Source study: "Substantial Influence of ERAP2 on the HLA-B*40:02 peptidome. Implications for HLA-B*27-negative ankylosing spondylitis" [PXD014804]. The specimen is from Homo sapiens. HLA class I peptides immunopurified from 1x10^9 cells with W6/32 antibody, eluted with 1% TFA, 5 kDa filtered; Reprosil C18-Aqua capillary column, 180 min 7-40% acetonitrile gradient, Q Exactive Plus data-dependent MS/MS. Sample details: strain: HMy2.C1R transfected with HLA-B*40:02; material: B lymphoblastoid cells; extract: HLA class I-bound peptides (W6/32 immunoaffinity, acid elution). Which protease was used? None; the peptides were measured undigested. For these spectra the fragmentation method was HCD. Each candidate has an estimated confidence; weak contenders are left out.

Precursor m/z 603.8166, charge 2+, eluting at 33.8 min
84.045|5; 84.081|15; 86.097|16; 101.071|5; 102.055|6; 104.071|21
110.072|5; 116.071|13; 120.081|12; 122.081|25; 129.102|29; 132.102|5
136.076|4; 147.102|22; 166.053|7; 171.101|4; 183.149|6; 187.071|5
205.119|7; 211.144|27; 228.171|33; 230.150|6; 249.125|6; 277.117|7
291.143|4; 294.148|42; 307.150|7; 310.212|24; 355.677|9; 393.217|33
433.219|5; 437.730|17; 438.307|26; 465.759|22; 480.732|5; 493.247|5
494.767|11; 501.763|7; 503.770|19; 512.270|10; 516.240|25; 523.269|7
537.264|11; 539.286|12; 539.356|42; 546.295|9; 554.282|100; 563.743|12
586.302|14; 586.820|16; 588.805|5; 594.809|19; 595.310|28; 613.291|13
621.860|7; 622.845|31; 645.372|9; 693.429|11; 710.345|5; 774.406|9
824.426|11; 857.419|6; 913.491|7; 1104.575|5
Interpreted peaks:
- 205.119: y2 +SV
- 546.295: y5 +GRQ
- 645.372: y6 +V
- 774.406: y7 +E
- 465.759: y8^2+ +R
- 277.117: b2 +FE
- 433.219: b3 +R
- 437.730: b7^2+
- 501.763: b8^2+ +Q
- 913.491: y8-17
- 857.419: b7-17
- 493.247: b8-17^2+
- 249.125: a2
- 594.809: precursor-18^2+
- 595.310: precursor-17^2+
- 84.045: immonium E-18
- 101.071: immonium Q
- 102.055: immonium E
- 120.081: immonium F
What it could be:
- FEREVGRQSV	99%
Chemical formula: C51H83N17O17; Precursor error: +2.8 ppm; Bond coverage: 6 of 9